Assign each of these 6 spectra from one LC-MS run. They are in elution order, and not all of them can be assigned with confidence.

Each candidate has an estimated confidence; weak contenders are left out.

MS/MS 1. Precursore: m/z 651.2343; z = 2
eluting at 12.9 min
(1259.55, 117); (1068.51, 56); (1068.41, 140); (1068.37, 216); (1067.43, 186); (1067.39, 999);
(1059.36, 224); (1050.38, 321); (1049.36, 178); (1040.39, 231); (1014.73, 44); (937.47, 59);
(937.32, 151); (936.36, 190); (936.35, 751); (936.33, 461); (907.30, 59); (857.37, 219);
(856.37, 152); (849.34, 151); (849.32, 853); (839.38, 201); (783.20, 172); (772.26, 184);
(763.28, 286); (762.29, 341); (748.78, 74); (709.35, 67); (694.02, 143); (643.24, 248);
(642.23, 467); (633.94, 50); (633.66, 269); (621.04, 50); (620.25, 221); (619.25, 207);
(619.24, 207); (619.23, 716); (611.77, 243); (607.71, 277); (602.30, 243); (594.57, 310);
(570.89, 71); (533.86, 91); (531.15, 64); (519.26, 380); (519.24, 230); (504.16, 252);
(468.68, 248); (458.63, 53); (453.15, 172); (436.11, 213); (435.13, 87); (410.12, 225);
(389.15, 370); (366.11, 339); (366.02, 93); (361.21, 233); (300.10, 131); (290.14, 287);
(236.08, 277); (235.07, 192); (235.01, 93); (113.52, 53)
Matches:
1. SM[Oxidation]MSSY[Phospho]SAADR (confident)
PTMs: oxidation on M2 and phosphorylation on Y6; Error: +5.8 ppm; Explained intensity: 45%; From protein: Protein SON (SON, P18583); Protein's organism: Homo sapiens
Annotation:
(1259.55, 117) = ?; (1068.51, 56) = ?; (1068.41, 140) = ?; (1068.37, 216) = ?; (1067.43, 186) = ?; (1067.39, 999) = y9;
(1059.36, 224) = ?; (1050.38, 321) = y9-NH3; (1049.36, 178) = y9-H2O; (1040.39, 231) = ?; (1014.73, 44) = ?; (937.47, 59) = ?;
(937.32, 151) = ?; (936.36, 190) = ?; (936.35, 751) = y8; (936.33, 461) = ?; (907.30, 59) = ?; (857.37, 219) = ?;
(856.37, 152) = ?; (849.34, 151) = ?; (849.32, 853) = y7; (839.38, 201) = ?; (783.20, 172) = b6; (772.26, 184) = ?;
(763.28, 286) = ?; (762.29, 341) = y6; (748.78, 74) = ?; (709.35, 67) = ?; (694.02, 143) = ?; (643.24, 248) = ?;
(642.23, 467) = p-H2O(2+); (633.94, 50) = ?; (633.66, 269) = ?; (621.04, 50) = ?; (620.25, 221) = ?; (619.25, 207) = ?;
(619.24, 207) = ?; (619.23, 716) = p-CH4SO(2+); (611.77, 243) = ?; (607.71, 277) = y10(2+); (602.30, 243) = ?; (594.57, 310) = ?;
(570.89, 71) = ?; (533.86, 91) = ?; (531.15, 64) = ?; (519.26, 380) = y5; (519.24, 230) = ?; (504.16, 252) = ?;
(468.68, 248) = y8(2+); (458.63, 53) = ?; (453.15, 172) = b4; (436.11, 213) = ?; (435.13, 87) = b4-H2O; (410.12, 225) = ?;
(389.15, 370) = b4-CH4SO; (366.11, 339) = b3; (366.02, 93) = ?; (361.21, 233) = ?; (300.10, 131) = ?; (290.14, 287) = ?;
(236.08, 277) = ?; (235.07, 192) = ?; (235.01, 93) = ?; (113.52, 53) = ?

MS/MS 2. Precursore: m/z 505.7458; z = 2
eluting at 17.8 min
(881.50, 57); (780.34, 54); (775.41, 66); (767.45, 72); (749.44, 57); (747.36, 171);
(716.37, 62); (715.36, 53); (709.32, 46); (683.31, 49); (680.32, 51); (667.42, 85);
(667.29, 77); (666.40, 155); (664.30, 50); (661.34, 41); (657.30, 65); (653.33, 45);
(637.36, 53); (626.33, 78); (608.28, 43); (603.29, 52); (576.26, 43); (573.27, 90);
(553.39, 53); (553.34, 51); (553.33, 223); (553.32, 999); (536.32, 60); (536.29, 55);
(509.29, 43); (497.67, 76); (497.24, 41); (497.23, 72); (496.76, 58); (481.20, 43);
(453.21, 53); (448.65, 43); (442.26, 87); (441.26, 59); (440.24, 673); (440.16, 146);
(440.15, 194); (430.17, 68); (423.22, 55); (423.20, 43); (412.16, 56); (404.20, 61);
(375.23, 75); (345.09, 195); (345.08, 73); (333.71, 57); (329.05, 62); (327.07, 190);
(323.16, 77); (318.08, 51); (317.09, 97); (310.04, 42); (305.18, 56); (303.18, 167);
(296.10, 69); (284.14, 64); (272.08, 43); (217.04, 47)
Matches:
1. Y[Phospho]TILHQR (confident)
PTMs: phosphorylation on Y1; Error: +2.4 ppm; Explained intensity: 48%; From protein: DNA polymerase epsilon subunit 2 (POLE2, P56282); Protein's organism: Homo sapiens
Annotation:
(881.50, 57) = ?; (780.34, 54) = ?; (775.41, 66) = ?; (767.45, 72) = y6; (749.44, 57) = y6-H2O; (747.36, 171) = ?;
(716.37, 62) = ?; (715.36, 53) = ?; (709.32, 46) = ?; (683.31, 49) = ?; (680.32, 51) = ?; (667.42, 85) = ?;
(667.29, 77) = ?; (666.40, 155) = y5; (664.30, 50) = ?; (661.34, 41) = ?; (657.30, 65) = ?; (653.33, 45) = ?;
(637.36, 53) = ?; (626.33, 78) = ?; (608.28, 43) = ?; (603.29, 52) = ?; (576.26, 43) = ?; (573.27, 90) = ?;
(553.39, 53) = ?; (553.34, 51) = ?; (553.33, 223) = ?; (553.32, 999) = y4; (536.32, 60) = ?; (536.29, 55) = y4-NH3;
(509.29, 43) = ?; (497.67, 76) = ?; (497.24, 41) = ?; (497.23, 72) = p-NH3(2+); (496.76, 58) = ?; (481.20, 43) = ?;
(453.21, 53) = ?; (448.65, 43) = ?; (442.26, 87) = ?; (441.26, 59) = ?; (440.24, 673) = y3; (440.16, 146) = ?;
(440.15, 194) = b3-H2O; (430.17, 68) = a3; (423.22, 55) = ?; (423.20, 43) = y3-NH3; (412.16, 56) = ?; (404.20, 61) = ?;
(375.23, 75) = y6-H2O(2+); (345.09, 195) = ?; (345.08, 73) = b2; (333.71, 57) = y5(2+); (329.05, 62) = ?; (327.07, 190) = b2-H2O;
(323.16, 77) = ?; (318.08, 51) = ?; (317.09, 97) = a2; (310.04, 42) = ?; (305.18, 56) = ?; (303.18, 167) = y2;
(296.10, 69) = ?; (284.14, 64) = ?; (272.08, 43) = ?; (217.04, 47) = ?

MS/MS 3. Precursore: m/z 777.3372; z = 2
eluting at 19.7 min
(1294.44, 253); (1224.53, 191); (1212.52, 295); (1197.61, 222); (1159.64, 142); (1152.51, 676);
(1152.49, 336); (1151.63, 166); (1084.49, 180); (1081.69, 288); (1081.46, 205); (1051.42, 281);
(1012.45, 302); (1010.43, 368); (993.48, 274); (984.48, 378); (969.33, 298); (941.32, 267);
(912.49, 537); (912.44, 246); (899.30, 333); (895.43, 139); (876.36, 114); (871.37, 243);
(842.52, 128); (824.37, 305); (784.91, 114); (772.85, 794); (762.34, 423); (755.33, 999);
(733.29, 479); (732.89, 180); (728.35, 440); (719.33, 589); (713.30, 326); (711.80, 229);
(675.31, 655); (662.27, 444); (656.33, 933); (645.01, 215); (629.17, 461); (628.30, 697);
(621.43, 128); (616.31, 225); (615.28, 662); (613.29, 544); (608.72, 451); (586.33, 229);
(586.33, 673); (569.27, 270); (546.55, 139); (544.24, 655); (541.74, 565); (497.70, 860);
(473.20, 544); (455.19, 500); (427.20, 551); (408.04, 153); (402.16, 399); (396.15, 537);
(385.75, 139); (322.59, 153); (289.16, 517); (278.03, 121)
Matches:
1. SGDAAAAADAS[Phospho]PSLNR (confident)
PTMs: phosphorylation on S11; Error: +5.1 ppm; Explained intensity: 29%; From protein: Erythroid differentiation-related factor 1 (EDRF1, Q3B7T1); Protein's organism: Homo sapiens
Annotation:
(1294.44, 253) = ?; (1224.53, 191) = ?; (1212.52, 295) = ?; (1197.61, 222) = ?; (1159.64, 142) = ?; (1152.51, 676) = y11;
(1152.49, 336) = ?; (1151.63, 166) = ?; (1084.49, 180) = ?; (1081.69, 288) = ?; (1081.46, 205) = y10; (1051.42, 281) = ?;
(1012.45, 302) = ?; (1010.43, 368) = y9; (993.48, 274) = ?; (984.48, 378) = ?; (969.33, 298) = ?; (941.32, 267) = ?;
(912.49, 537) = ?; (912.44, 246) = y9-H3PO4; (899.30, 333) = ?; (895.43, 139) = ?; (876.36, 114) = ?; (871.37, 243) = ?;
(842.52, 128) = ?; (824.37, 305) = y7; (784.91, 114) = ?; (772.85, 794) = ?; (762.34, 423) = ?; (755.33, 999) = ?;
(733.29, 479) = ?; (732.89, 180) = ?; (728.35, 440) = p-H3PO4(2+); (719.33, 589) = ?; (713.30, 326) = ?; (711.80, 229) = ?;
(675.31, 655) = ?; (662.27, 444) = ?; (656.33, 933) = y14-H3PO4(2+); (645.01, 215) = ?; (629.17, 461) = ?; (628.30, 697) = ?;
(621.43, 128) = ?; (616.31, 225) = ?; (615.28, 662) = b8; (613.29, 544) = ?; (608.72, 451) = ?; (586.33, 229) = ?;
(586.33, 673) = y5; (569.27, 270) = ?; (546.55, 139) = ?; (544.24, 655) = b7; (541.74, 565) = ?; (497.70, 860) = ?;
(473.20, 544) = b6; (455.19, 500) = b6-H2O; (427.20, 551) = ?; (408.04, 153) = ?; (402.16, 399) = b5; (396.15, 537) = ?;
(385.75, 139) = ?; (322.59, 153) = ?; (289.16, 517) = y2; (278.03, 121) = ?

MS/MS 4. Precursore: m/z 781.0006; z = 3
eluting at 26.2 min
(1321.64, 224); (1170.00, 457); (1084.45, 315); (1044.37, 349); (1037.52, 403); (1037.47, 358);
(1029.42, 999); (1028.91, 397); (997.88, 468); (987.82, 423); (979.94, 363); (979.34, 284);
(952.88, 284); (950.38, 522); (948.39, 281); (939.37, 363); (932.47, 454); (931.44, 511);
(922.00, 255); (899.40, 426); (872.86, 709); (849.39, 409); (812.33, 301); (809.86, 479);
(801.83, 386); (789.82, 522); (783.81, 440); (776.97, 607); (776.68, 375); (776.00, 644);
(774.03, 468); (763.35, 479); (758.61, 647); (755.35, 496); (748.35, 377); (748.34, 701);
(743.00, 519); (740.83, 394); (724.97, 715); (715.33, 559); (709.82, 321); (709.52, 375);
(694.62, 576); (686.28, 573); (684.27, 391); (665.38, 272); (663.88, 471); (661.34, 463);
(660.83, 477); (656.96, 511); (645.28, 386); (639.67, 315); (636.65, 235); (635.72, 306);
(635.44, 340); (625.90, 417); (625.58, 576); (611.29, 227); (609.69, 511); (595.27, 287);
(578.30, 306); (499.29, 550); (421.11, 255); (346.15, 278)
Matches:
1. GNIYYQSY[Phospho]EHRSPS[Phospho]PNIR (tentative)
2. GNIYYQSYEHRS[Phospho]PS[Phospho]PNIR (tentative)
From protein: BCLAF1 and THRAP3 family member 3 (BCLAF3, A2AJT9); Protein's organism: Homo sapiens
Annotation (best match):
(1321.64, 224) = ?; (1170.00, 457) = ?; (1084.45, 315) = ?; (1044.37, 349) = ?; (1037.52, 403) = ?; (1037.47, 358) = ?;
(1029.42, 999) = ?; (1028.91, 397) = y15(2+); (997.88, 468) = ?; (987.82, 423) = ?; (979.94, 363) = y15-H3PO4(2+); (979.34, 284) = ?;
(952.88, 284) = ?; (950.38, 522) = ?; (948.39, 281) = ?; (939.37, 363) = ?; (932.47, 454) = ?; (931.44, 511) = ?;
(922.00, 255) = ?; (899.40, 426) = ?; (872.86, 709) = b14-H3PO4(2+); (849.39, 409) = ?; (812.33, 301) = ?; (809.86, 479) = ?;
(801.83, 386) = y12(2+); (789.82, 522) = b12(2+); (783.81, 440) = ?; (776.97, 607) = ?; (776.68, 375) = ?; (776.00, 644) = ?;
(774.03, 468) = ?; (763.35, 479) = y6; (758.61, 647) = ?; (755.35, 496) = ?; (748.35, 377) = ?; (748.34, 701) = p-H3PO4(3+);
(743.00, 519) = ?; (740.83, 394) = ?; (724.97, 715) = ?; (715.33, 559) = ?; (709.82, 321) = ?; (709.52, 375) = ?;
(694.62, 576) = ?; (686.28, 573) = y15(3+); (684.27, 391) = ?; (665.38, 272) = y6-H3PO4; (663.88, 471) = ?; (661.34, 463) = ?;
(660.83, 477) = ?; (656.96, 511) = ?; (645.28, 386) = ?; (639.67, 315) = ?; (636.65, 235) = ?; (635.72, 306) = ?;
(635.44, 340) = ?; (625.90, 417) = ?; (625.58, 576) = ?; (611.29, 227) = b5; (609.69, 511) = ?; (595.27, 287) = ?;
(578.30, 306) = ?; (499.29, 550) = y4; (421.11, 255) = ?; (346.15, 278) = ?

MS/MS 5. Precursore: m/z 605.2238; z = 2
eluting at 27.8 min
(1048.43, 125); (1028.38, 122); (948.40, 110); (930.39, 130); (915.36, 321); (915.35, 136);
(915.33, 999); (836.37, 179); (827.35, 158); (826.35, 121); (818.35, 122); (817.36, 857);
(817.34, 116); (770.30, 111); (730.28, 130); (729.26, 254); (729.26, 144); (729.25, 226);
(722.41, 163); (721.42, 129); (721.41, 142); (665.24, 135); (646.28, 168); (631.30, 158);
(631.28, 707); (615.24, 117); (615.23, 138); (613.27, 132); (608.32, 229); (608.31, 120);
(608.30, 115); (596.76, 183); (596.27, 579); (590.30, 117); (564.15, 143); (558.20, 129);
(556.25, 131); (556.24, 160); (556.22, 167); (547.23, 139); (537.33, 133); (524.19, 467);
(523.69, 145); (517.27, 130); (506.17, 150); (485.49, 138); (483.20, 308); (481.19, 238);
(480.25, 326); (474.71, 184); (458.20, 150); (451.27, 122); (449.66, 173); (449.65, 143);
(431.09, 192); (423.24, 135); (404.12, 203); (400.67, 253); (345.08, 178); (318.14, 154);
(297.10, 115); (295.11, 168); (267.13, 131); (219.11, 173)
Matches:
1. YMWDS[Phospho]QSGR (tentative)
2. YMWDSQS[Phospho]GR (tentative)
From protein: mRNA turnover protein 4 homolog (MRTO4, Q9UKD2); Protein's organism: Homo sapiens
Annotation (best match):
(1048.43, 125) = ?; (1028.38, 122) = y8-H2O; (948.40, 110) = y8-H3PO4; (930.39, 130) = ?; (915.36, 321) = ?; (915.35, 136) = ?;
(915.33, 999) = y7; (836.37, 179) = ?; (827.35, 158) = ?; (826.35, 121) = ?; (818.35, 122) = ?; (817.36, 857) = y7-H3PO4;
(817.34, 116) = ?; (770.30, 111) = ?; (730.28, 130) = ?; (729.26, 254) = ?; (729.26, 144) = y6; (729.25, 226) = ?;
(722.41, 163) = ?; (721.42, 129) = ?; (721.41, 142) = ?; (665.24, 135) = b5-H3PO4; (646.28, 168) = ?; (631.30, 158) = ?;
(631.28, 707) = y6-H3PO4; (615.24, 117) = ?; (615.23, 138) = ?; (613.27, 132) = ?; (608.32, 229) = ?; (608.31, 120) = ?;
(608.30, 115) = ?; (596.76, 183) = ?; (596.27, 579) = ?; (590.30, 117) = ?; (564.15, 143) = ?; (558.20, 129) = ?;
(556.25, 131) = ?; (556.24, 160) = p-H3PO4(2+); (556.22, 167) = ?; (547.23, 139) = ?; (537.33, 133) = ?; (524.19, 467) = ?;
(523.69, 145) = y8(2+); (517.27, 130) = ?; (506.17, 150) = ?; (485.49, 138) = ?; (483.20, 308) = ?; (481.19, 238) = b3;
(480.25, 326) = ?; (474.71, 184) = y8-H3PO4(2+); (458.20, 150) = ?; (451.27, 122) = ?; (449.66, 173) = y7-NH3(2+); (449.65, 143) = ?;
(431.09, 192) = ?; (423.24, 135) = ?; (404.12, 203) = ?; (400.67, 253) = ?; (345.08, 178) = ?; (318.14, 154) = ?;
(297.10, 115) = ?; (295.11, 168) = b2; (267.13, 131) = ?; (219.11, 173) = ?

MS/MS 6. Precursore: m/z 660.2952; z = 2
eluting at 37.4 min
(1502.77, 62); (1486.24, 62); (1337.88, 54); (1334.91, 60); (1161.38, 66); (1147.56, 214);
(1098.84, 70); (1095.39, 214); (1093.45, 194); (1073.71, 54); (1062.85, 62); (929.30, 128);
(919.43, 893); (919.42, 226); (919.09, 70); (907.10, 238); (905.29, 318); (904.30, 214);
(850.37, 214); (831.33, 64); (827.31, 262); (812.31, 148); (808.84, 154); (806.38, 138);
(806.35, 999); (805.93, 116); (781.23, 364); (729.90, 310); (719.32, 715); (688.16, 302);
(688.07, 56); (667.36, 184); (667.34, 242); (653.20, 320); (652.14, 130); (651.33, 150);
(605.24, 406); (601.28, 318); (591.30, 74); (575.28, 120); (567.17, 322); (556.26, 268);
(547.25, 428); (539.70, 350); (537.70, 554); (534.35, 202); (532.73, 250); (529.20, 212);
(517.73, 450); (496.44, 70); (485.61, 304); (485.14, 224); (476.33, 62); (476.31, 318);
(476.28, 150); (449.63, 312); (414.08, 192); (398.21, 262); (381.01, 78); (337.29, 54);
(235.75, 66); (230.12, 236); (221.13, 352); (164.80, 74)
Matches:
1. GDLDISY[Phospho]ITSR (confident)
PTMs: phosphorylation on Y7; Error: -3.6 ppm; Explained intensity: 25%; From protein: Cyclin-G-associated kinase (GAK, O14976); Protein's organism: Homo sapiens
Annotation:
(1502.77, 62) = ?; (1486.24, 62) = ?; (1337.88, 54) = ?; (1334.91, 60) = ?; (1161.38, 66) = ?; (1147.56, 214) = y9;
(1098.84, 70) = ?; (1095.39, 214) = ?; (1093.45, 194) = ?; (1073.71, 54) = ?; (1062.85, 62) = ?; (929.30, 128) = ?;
(919.43, 893) = y7; (919.42, 226) = ?; (919.09, 70) = ?; (907.10, 238) = ?; (905.29, 318) = ?; (904.30, 214) = ?;
(850.37, 214) = ?; (831.33, 64) = ?; (827.31, 262) = ?; (812.31, 148) = ?; (808.84, 154) = ?; (806.38, 138) = ?;
(806.35, 999) = y6; (805.93, 116) = ?; (781.23, 364) = ?; (729.90, 310) = ?; (719.32, 715) = y5; (688.16, 302) = ?;
(688.07, 56) = ?; (667.36, 184) = ?; (667.34, 242) = ?; (653.20, 320) = ?; (652.14, 130) = ?; (651.33, 150) = ?;
(605.24, 406) = ?; (601.28, 318) = b6; (591.30, 74) = ?; (575.28, 120) = ?; (567.17, 322) = ?; (556.26, 268) = ?;
(547.25, 428) = ?; (539.70, 350) = ?; (537.70, 554) = ?; (534.35, 202) = ?; (532.73, 250) = ?; (529.20, 212) = ?;
(517.73, 450) = y8(2+); (496.44, 70) = ?; (485.61, 304) = ?; (485.14, 224) = ?; (476.33, 62) = ?; (476.31, 318) = ?;
(476.28, 150) = y4; (449.63, 312) = ?; (414.08, 192) = ?; (398.21, 262) = ?; (381.01, 78) = ?; (337.29, 54) = ?;
(235.75, 66) = ?; (230.12, 236) = ?; (221.13, 352) = ?; (164.80, 74) = ?

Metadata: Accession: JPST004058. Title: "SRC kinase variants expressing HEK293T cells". The sample was obtained from Homo sapiens. Conditions of this sample: strain: HEK293T; material: cell lysate; extract: TiO2 phosphopeptide enrichment. Proteins were proteolysed with trypsin.